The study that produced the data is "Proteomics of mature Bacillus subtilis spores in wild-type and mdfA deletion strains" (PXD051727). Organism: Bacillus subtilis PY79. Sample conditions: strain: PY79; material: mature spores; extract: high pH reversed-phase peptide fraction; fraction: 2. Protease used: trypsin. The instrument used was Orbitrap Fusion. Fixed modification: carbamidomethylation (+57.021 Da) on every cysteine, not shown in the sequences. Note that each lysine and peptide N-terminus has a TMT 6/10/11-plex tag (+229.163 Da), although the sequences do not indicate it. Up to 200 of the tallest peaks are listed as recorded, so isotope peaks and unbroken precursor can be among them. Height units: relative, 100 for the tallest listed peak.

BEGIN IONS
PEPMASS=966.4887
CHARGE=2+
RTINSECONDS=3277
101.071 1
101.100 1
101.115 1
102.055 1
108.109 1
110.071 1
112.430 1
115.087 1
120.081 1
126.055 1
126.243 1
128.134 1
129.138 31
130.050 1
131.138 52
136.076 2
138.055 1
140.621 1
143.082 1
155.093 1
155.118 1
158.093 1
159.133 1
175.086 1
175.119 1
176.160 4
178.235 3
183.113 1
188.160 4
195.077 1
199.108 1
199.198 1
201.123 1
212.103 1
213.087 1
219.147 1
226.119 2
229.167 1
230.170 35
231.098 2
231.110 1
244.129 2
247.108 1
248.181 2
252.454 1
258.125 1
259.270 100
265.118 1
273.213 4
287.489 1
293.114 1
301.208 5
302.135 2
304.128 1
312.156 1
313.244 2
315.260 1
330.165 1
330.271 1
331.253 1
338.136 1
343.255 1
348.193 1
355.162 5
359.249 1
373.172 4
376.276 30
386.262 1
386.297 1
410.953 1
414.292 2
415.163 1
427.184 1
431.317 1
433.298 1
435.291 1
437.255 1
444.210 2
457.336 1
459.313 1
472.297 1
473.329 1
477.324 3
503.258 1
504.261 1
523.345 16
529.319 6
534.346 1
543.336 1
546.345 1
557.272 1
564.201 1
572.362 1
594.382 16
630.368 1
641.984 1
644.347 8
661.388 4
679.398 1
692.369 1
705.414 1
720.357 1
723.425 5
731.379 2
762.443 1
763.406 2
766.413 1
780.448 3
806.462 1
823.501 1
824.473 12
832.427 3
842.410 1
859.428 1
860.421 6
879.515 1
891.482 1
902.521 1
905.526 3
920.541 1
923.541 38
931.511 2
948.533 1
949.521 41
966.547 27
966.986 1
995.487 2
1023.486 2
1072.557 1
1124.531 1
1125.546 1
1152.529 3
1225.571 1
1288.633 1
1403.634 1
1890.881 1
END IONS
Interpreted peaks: y1 at 376.276; y2 at 477.324; y3 at 679.398; y4 at 780.448; y6 at 1072.557; y8 at 1288.633; b1 at 301.208; b2 at 414.292; b3 at 529.319; b4 at 644.347; b5 at 731.379; b6 at 860.421; b7 at 1023.486; b8 at 1152.529; y1-NH3 at 359.249; y2-H2O at 459.313; y3-H2O at 661.388; y4-H2O at 762.443; y5-H2O at 891.482; b6-H2O at 842.410; a1 at 273.213; a2 at 386.297; a6 at 832.427; a7 at 995.487; a8 at 1124.531; immonium E at 102.055; immonium Y at 136.076; whole tag at 230.170; reporter at 128.134; reporter at 129.138; reporter at 131.138
Top hit: ALDDSEYETW(+15.99)TK (0.90)
Formula: C80[13C]8H132N16[15N]2O30 | Precursor mass error: +3.2 ppm | Share of listed intensity explained: 38% | Source protein: Spore coat protein S (cotS, P46914) | Location: 193-204